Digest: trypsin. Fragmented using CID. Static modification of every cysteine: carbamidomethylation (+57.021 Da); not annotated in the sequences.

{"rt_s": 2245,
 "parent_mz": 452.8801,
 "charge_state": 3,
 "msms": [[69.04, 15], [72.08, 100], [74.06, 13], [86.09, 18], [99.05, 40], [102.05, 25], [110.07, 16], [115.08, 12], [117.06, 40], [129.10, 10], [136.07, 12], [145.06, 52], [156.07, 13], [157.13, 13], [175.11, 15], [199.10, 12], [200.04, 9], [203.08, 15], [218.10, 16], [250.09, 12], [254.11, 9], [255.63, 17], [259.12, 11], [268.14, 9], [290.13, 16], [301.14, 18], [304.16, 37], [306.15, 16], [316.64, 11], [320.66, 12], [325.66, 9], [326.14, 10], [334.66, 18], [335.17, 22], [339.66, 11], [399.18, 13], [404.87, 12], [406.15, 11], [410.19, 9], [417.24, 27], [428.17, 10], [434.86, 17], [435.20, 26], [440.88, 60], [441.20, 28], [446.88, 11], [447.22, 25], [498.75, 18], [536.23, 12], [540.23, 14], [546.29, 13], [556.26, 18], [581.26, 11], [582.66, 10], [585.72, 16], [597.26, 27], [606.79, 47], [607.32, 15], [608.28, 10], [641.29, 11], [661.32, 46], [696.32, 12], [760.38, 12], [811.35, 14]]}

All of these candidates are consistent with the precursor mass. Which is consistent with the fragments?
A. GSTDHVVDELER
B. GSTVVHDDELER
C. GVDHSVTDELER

A, namely GSTDHVVDELER. Matches (b and y ions) = 12 for A, 9 for B and 6 for C.

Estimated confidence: fairly confident
Annotation: {"72.08": "V immonium", "86.09": "L/I immonium", "145.06": "b2", "290.13": "b6-H2O(2+)", "304.16": "y2", "339.66": "b7-H2O(2+)", "404.87": "y10(3+)", "417.24": "y3", "446.88": "prec-H2O(3+)", "447.22": "prec-NH3(3+)", "498.75": "y8(2+)", "546.29": "y4", "556.26": "y9(2+)", "597.26": "b6", "606.79": "y10(2+)", "641.29": "y11-H2O(2+)", "661.32": "y5", "696.32": "b7", "760.38": "y6", "811.35": "b8"}